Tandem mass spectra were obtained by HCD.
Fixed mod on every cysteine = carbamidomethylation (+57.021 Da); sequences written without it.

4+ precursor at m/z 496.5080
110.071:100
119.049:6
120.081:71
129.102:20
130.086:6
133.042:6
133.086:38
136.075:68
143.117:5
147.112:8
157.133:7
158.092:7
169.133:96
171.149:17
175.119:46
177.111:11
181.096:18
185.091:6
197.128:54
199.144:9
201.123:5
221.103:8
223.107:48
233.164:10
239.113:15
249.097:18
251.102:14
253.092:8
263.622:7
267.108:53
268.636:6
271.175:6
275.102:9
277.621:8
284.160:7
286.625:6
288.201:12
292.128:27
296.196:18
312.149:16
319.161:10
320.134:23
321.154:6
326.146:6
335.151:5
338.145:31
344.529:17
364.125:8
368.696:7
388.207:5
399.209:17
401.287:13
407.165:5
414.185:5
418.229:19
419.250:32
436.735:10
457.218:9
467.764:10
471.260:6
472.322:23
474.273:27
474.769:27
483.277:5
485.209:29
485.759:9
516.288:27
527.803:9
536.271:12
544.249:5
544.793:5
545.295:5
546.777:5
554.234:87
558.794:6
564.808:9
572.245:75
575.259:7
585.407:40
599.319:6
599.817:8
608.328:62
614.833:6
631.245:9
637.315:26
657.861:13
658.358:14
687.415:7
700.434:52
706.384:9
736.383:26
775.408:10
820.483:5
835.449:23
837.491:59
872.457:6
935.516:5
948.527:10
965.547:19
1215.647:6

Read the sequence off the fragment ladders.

A precursor at m/z 496.5080 with charge 4+ means a neutral mass of 1982.003 Da.

Here is the y series, read from the C-terminus and starting from water plus a proton (19.018):
y1 175.119: +156.101 = R
y2 288.201: +113.082 = L/I
y3 401.287: +113.086 = L/I
y4 472.322: +71.035 = A
y5 585.407: +113.085 = L/I
y6 700.434: +115.027 = D
y7 837.491: +137.057 = H
y8 965.547: +128.056 = Q
y10 1215.647: +250.100 = a gap consistent with S + Y
The last y ion falls 767.36 short of MH+, which corresponds to a gap, left open

Beginning at a proton (1.007), read the b ions from the N-terminus:
b2 267.108: +266.101 = a gap consistent with E + H
b3 338.145: +71.037 = A
b4 485.209: +147.064 = F
b5 572.245: +87.036 = S

The complement of y 1215.647 lies 196.13 from b 572.245: a gap consistent with P + V

What the steps support is <266.101>AFS<196.13><250.100>QHDLALLR; they leave the rest open. Mass does not tell L from I, so L stands for either.

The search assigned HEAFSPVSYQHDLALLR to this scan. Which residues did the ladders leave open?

266.101 Da is HE, whose residues add up to 266.102.
196.13 Da is PV, whose residues add up to 196.121.
250.100 Da is SY, whose residues add up to 250.095.
Total: 1982.001 Da calculated, 1982.003 Da from the precursor.

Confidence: almost certain, 99%
Marked peaks: 175.119 y1 | 288.201 y2 | 401.287 y3 | 472.322 y4 | 585.407 y5 | 700.434 y6 | 837.491 y7 | 419.250 y7^2 | 965.547 y8 | 483.277 y8^2 | 564.808 y9^2 | 1215.647 y10 | 608.328 y10^2 | 657.861 y11^2 | 706.384 y12^2 | 471.260 y12^3 | 267.108 b2 | 338.145 b3 | 485.209 b4 | 572.245 b5 | 286.625 b5^2 | 335.151 b6^2 | 158.092 y1-17 | 271.175 y2-17 | 948.527 y8-17 | 474.273 y8-18^2 | 474.769 y8-17^2 | 599.319 y10-18^2 | 599.817 y10-17^2 | 249.097 b2-18 | 320.134 b3-18 | 554.234 b5-18 | 277.621 b5-18^2 | 326.146 b6-18^2 | 239.113 a2 | 457.218 a4 | 544.249 a5 | 169.133 internal PV-28 | 185.091 internal SP | 197.128 internal PV | 223.107 internal SY-28 | 251.102 internal SY | 253.092 internal HD | 284.160 internal SPV | 292.128 internal YQ | 110.071 immonium H | 120.081 immonium F | 136.075 immonium Y | 658.358 y11^2 M+1